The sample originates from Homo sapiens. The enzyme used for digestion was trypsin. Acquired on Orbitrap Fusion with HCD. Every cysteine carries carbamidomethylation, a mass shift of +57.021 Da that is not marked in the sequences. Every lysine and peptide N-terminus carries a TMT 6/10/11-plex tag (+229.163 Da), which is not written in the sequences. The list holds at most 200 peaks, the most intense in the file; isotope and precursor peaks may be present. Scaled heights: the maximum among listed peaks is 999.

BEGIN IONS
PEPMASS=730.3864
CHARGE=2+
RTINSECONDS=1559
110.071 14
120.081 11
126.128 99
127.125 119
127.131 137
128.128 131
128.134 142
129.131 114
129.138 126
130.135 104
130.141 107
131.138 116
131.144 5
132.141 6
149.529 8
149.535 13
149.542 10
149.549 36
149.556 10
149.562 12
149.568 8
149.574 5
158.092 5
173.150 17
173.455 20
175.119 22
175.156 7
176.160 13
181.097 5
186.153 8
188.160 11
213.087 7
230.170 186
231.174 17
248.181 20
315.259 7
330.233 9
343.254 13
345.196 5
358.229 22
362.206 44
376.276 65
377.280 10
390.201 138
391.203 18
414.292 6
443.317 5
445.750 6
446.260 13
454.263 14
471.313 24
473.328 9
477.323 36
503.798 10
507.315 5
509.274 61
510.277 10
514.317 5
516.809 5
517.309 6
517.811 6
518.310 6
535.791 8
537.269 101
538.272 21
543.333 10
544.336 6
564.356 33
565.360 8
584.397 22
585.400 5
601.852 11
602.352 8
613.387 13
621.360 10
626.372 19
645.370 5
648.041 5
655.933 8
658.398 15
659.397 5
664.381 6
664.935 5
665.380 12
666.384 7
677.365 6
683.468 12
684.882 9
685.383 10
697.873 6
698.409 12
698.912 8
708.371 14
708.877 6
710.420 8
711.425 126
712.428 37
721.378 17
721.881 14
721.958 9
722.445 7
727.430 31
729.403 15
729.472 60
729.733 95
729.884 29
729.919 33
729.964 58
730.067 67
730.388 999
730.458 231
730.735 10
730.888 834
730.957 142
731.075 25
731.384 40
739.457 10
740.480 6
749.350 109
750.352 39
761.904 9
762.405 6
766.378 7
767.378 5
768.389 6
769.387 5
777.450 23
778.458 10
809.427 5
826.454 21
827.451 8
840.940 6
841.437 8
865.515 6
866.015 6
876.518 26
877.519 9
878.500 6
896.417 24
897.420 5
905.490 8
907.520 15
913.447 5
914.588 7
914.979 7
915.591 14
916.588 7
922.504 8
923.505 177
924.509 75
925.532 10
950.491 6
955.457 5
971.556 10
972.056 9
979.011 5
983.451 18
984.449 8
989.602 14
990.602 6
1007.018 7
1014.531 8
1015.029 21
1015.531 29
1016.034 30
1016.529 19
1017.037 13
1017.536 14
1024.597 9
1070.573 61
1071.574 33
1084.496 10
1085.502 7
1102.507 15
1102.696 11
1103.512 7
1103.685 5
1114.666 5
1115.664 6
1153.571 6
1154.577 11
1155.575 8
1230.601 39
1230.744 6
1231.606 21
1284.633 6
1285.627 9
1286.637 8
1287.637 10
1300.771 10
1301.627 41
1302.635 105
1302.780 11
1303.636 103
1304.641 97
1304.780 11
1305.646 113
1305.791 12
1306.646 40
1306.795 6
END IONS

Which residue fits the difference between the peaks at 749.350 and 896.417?
Taking the difference yields 147.067, in agreement with phenylalanine (F), residue mass 147.068.

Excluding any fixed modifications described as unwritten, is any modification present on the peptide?
Nope.

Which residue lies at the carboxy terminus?
Lysine (K)

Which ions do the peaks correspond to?
y1 at 376.276, y2 at 477.323, y3 at 564.356, y4 at 711.425, y5 at 826.454, y6 at 923.505, y7 at 1070.573, y7(2+) at 535.791, b1 at 390.201, b2 at 537.269, b4 at 749.350, b5 at 896.417, b6 at 983.451, b7 at 1084.496, y5-NH3 at 809.427, y6-H2O at 905.490, a1 at 362.206, a2 at 509.274, a6 at 955.457, prec-H2O(2+) at 721.378, prec(2+) at 730.388, internal PD at 213.087, imm. F at 120.081, intact tag at 230.170, reporter at 126.128, reporter at 127.125, reporter at 127.131, reporter at 128.128, reporter at 128.134, reporter at 129.131, reporter at 129.138, reporter at 130.135, reporter at 130.141, reporter at 131.138, reporter at 131.144, reporter iso1 at 132.141, intact tag iso1 at 231.174, y1 iso1 at 377.280, b1 iso1 at 391.203, a2 iso1 at 510.277, b2 iso1 at 538.272, y3 iso1 at 565.360, y4 iso1 at 712.428, prec-H2O(2+) iso1 at 721.881, prec(2+) iso1 at 730.888, prec(2+) iso2 at 731.384, b4 iso1 at 750.352, y5 iso1 at 827.451, b5 iso1 at 897.420, y6 iso1 at 924.509, b6 iso1 at 984.449, y7 iso1 at 1071.574, b7 iso1 at 1085.502

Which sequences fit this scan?
- CFPDFSTK (99%)